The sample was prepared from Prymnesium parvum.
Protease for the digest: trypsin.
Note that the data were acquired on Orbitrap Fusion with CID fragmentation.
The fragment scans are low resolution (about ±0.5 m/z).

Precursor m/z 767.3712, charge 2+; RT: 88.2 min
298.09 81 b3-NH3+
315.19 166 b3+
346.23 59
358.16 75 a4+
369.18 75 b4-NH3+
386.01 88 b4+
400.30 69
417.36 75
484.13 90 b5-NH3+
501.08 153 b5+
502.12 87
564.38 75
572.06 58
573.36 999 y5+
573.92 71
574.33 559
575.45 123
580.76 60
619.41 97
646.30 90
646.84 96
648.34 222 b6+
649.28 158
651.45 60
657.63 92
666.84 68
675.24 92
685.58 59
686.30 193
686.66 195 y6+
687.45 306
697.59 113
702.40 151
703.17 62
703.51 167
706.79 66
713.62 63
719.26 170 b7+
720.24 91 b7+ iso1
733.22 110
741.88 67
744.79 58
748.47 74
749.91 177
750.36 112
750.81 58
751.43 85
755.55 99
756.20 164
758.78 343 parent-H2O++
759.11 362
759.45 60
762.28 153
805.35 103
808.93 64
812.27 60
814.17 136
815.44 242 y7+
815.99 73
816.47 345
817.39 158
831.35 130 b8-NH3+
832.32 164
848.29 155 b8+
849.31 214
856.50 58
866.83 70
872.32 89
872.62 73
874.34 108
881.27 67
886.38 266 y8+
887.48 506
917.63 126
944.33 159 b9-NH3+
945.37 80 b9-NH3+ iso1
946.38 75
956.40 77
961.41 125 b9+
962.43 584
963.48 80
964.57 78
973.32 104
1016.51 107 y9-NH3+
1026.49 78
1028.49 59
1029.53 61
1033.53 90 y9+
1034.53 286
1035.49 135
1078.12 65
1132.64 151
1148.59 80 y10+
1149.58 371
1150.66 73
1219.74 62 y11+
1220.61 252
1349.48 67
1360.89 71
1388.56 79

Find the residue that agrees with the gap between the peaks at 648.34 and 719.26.
The match is alanine (A): gap 70.92, residue mass 71.04.

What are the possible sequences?
ANEADFAELPDTLK (99%)

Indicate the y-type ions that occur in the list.
y5, y6, y7, y8, y9, y10 and y11.

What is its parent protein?
Lon protease homolog (AB1Y20_019488, A0AB34JSK9), residues 899 to 912.

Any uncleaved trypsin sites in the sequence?
None present.

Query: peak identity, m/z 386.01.
m/z 386.01 corresponds to b4+, i.e. the first 4 residues (ANEA), charge 1+.